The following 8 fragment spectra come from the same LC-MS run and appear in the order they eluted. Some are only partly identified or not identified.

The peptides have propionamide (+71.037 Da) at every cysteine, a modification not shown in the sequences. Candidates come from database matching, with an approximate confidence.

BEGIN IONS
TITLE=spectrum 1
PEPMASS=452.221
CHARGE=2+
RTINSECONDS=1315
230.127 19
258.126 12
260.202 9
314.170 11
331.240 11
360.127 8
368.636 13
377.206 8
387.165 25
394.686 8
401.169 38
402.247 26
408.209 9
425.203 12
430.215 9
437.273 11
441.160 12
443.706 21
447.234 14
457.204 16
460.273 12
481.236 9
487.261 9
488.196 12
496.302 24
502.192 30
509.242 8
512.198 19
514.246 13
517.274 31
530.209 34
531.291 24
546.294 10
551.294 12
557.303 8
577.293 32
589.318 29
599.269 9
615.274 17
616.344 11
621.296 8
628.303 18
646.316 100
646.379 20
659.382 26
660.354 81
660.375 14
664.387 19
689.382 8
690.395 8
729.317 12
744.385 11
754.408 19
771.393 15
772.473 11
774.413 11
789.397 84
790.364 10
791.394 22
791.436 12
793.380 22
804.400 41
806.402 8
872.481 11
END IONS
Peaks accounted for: nothing assigned
Hits: no reliable match
Observed mass: 902.427 Da

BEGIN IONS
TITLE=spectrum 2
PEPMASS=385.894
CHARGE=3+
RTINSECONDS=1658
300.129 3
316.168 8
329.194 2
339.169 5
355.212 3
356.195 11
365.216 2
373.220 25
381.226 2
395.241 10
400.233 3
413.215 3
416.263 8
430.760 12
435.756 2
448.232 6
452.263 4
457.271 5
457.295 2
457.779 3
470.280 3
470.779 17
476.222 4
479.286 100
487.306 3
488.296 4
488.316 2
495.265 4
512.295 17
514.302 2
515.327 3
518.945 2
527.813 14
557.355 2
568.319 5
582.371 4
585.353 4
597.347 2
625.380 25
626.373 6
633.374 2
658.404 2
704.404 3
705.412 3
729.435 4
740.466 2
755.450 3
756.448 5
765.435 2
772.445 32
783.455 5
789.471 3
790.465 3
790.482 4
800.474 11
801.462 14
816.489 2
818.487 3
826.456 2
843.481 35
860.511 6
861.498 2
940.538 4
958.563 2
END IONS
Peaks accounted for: y3 +PTR = 373.220, y6 +FIR = 789.471, y6²⁺ = 395.241, y7 +A = 860.511, y7²⁺ = 430.760, y8²⁺ +P = 479.286, y9²⁺ +P = 527.813, b7 = 783.455, y3-H2O = 355.212, y3-NH3 = 356.195, y4-NH3 = 512.295, y5-NH3 = 625.380, y6-NH3 = 772.445, y7-NH3 = 843.481, y8-NH3 = 940.538, y8-H2O²⁺ = 470.280, int PAF = 316.168, int AFIR = 488.296, int PAFIR = 585.353
Hits:
- TPPAFIRPTR	almost certain, 99%
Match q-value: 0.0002; Source protein: PHD finger protein 24 (PHF24, Q9UPV7); Observed mass: 1154.660 Da

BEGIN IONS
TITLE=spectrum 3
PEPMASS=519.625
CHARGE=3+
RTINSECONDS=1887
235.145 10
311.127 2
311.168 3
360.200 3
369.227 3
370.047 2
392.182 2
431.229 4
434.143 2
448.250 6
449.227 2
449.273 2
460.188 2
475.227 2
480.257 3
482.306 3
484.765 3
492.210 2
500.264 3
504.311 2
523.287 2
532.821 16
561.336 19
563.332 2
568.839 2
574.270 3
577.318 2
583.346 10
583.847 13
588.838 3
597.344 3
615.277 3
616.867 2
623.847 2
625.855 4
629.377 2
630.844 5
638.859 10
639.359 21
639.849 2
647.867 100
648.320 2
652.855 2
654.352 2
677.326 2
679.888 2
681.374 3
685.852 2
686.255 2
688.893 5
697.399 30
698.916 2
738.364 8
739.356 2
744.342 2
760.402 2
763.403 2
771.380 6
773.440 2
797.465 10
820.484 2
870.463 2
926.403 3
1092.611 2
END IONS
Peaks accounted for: y4 = 448.250, y5 +I = 561.336, y7 +VH = 797.465, y9²⁺ +PR[Methyl] = 532.821, y10²⁺ +T = 583.346, y11²⁺ +E = 647.867, y12²⁺ +V = 697.399, b3 +YVE = 392.182, b6 +TPR[Methyl] = 760.402, y4-NH3 = 431.229, y6-NH3 = 681.374, y11-H2O²⁺ = 638.859, y11-NH3²⁺ = 639.359, y12-NH3²⁺ = 688.893, a2 = 235.145, int TPR[Methyl] = 369.227, y10²⁺ iso1 = 583.847
Hits:
- YVETPR[Methyl]VHISSVR	highly likely, 90%
Source protein: Neurofilament light polypeptide (NEFL, P07196); Observed mass: 1555.853 Da

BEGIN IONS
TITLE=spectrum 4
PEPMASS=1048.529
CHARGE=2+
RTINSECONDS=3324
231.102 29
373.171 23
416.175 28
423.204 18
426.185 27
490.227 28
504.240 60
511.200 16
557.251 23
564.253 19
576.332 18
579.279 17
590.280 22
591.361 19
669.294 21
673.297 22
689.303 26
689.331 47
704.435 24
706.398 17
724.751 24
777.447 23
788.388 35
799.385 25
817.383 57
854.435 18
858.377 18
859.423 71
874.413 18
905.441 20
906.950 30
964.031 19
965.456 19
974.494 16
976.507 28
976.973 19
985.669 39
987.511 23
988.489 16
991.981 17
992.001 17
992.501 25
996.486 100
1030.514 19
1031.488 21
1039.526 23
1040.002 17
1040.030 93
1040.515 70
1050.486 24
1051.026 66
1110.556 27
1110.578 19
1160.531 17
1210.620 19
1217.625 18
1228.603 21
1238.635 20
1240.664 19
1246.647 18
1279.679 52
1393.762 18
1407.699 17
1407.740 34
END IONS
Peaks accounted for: y4 = 504.240, y6 +AN = 689.331, y7 +V = 788.388, y8 +A = 859.423, y9 +H = 996.486, y12 +GLI = 1279.679, y19²⁺ = 991.981, b8 = 817.383, b9 +G = 874.413, b10 +L = 987.511, b14 = 1407.740, y3-NH3 = 373.171, y16-NH3²⁺ = 854.435, b8-H2O = 799.385, prec-H2O²⁺ = 1039.526, prec-NH3²⁺ = 1040.030
Hits:
- IGNSCGTIGLIHAVANNQDK	highly likely, 90%
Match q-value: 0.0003; Source protein: Ubiquitin carboxyl-terminal hydrolase isozyme L1 (UCHL1, P09936); Observed mass: 2095.043 Da

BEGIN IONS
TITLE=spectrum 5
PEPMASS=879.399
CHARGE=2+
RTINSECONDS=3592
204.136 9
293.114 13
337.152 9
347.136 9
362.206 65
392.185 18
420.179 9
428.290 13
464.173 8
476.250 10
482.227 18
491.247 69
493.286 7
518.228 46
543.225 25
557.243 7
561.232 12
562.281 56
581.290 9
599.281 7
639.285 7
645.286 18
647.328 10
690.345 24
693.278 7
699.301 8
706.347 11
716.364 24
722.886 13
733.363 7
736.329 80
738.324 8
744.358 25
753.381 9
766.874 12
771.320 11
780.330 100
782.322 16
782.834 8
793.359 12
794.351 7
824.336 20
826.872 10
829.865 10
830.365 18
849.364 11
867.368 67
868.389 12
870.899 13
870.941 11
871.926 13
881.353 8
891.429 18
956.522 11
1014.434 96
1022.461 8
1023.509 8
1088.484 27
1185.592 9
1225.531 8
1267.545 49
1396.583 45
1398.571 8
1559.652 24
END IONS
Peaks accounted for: y2 +GK = 204.136, y6 = 562.281, y7 +C = 736.329, y8 +M = 867.368, y9 +F = 1014.434, y14 = 1559.652, y14²⁺ = 780.330, y15²⁺ +V = 829.865, b3 +VVY = 362.206, b4 +E = 491.247, b6 +N[Ammonia-loss]G = 645.286, b7 +V = 744.358, b8 +F = 891.429, b9 +M = 1022.461, b11 +CA = 1267.545, b12 +E = 1396.583, y8-H2O = 849.364, y14-H2O²⁺ = 771.320, a7 = 716.364, int YE = 293.114, y15²⁺ iso1 = 830.365
Hits:
- VVYEN[Ammonia-loss]GVFMCAEGTGK	more likely than not, 70%
Observed mass: 1756.783 Da

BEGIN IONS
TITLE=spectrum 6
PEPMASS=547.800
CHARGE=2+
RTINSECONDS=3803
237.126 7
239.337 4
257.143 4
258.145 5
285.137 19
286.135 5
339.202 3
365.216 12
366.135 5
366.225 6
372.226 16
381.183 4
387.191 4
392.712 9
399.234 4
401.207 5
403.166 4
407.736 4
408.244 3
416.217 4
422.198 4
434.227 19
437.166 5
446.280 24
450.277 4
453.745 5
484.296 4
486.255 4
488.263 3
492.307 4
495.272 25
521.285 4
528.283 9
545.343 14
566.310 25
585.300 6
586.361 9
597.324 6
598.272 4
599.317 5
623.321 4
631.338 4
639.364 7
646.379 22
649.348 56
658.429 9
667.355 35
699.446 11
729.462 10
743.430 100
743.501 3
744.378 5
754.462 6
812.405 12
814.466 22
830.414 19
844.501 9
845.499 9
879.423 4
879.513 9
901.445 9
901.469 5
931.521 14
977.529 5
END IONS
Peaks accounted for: y3 +WLK = 446.280, y4 +V = 545.343, y5 +I = 658.429, y6 +A = 729.462, y7 +D = 844.501, y8 +S = 931.521, b3 +YSD = 366.135, b4 +A = 437.166, y7 iso1 = 845.499
Hits:
- YSDAIVWLK	highly likely, 90%
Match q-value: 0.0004; Source protein: Asparagine--tRNA ligase, cytoplasmic (NARS1, O43776); Observed mass: 1093.585 Da

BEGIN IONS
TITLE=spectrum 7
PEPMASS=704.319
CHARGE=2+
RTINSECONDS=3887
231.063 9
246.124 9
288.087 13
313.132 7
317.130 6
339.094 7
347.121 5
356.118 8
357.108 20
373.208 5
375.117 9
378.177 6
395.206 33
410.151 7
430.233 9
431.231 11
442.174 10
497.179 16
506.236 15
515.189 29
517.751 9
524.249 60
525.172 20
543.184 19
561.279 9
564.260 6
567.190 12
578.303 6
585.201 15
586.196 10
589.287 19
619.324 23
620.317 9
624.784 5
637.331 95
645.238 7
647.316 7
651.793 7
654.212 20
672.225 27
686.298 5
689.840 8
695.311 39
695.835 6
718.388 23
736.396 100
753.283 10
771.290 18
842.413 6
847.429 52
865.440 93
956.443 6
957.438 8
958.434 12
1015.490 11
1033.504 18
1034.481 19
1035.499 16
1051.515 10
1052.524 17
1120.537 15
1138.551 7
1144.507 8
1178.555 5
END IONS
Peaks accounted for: y3 +GYR = 395.206, y4 +E = 524.249, y5 +I = 637.331, y6 +V = 736.396, y7 +E = 865.440, y8 +W = 1051.515, y9 +S[Dehydrated] = 1120.537, y10²⁺ +G = 589.287, b2 +DD = 231.063, b3 +G = 288.087, b4 +S[Dehydrated] = 357.108, b5 +W = 543.184, b6 +E = 672.225, b7 +V = 771.290, y3-NH3 = 378.177, y4-H2O = 506.236, y5-H2O = 619.324, y6-H2O = 718.388, y7-H2O = 847.429, y8-H2O = 1033.504, y8-NH3 = 1034.481, y8-NH3²⁺ = 517.751, b4-H2O = 339.094, b5-H2O = 525.172, b6-H2O = 654.212, b7-H2O = 753.283, a5 = 515.189, prec-H2O²⁺ = 695.311, int GS[Dehydrated]W = 313.132, int GS[Dehydrated]WE = 442.174
Hits:
- DDGS[Dehydrated]WEVIEGYR	more likely than not, 75%
Observed mass: 1406.623 Da

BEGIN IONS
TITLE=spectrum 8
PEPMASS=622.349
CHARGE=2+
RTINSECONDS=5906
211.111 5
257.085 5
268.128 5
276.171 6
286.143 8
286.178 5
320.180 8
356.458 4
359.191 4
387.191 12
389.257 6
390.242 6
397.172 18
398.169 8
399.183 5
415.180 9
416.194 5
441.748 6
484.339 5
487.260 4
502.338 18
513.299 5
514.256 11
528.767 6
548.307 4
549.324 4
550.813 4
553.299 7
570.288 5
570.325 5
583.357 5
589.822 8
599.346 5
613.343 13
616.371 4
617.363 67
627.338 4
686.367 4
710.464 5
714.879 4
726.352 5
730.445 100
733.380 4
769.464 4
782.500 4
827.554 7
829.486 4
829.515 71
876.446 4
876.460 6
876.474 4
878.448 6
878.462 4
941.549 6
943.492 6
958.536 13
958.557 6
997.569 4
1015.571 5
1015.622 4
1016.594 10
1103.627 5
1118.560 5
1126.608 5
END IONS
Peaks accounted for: y2 +TR = 276.171, y3 +L = 389.257, y4 +I = 502.338, y5 +D = 617.363, y6 +L = 730.445, y7 +V = 829.515, y8 +E = 958.557, y9 +G = 1015.571, b3 +[Formyl]-VTG = 286.143, b4 +E = 415.180, b5 +V = 514.256, b6 +L = 627.338, y5-H2O = 599.346, y9-H2O = 997.569, b2-H2O = 211.111, b3-H2O = 268.128, b4-H2O = 397.172, a4 = 387.191, prec-H2O²⁺ = 613.343
Hits:
- [Formyl]-VTGEVLDILTR	more likely than not, 80%
- VT[Formyl]GEVLDILTR	less likely, 5%
Same sequence; the site is what is uncertain.
Source protein: Flotillin-1 (FLOT1, O75955); Observed mass: 1242.683 Da

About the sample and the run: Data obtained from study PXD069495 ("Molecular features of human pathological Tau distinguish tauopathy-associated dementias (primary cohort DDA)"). Source species: Homo sapiens. Conditions of this sample: material: cerebral cortex; clinical group: chronic traumatic encephalopathy; extract: sarkosyl-insoluble fraction. Proteolysis: trypsin. The instrument in this experiment was timsTOF Pro.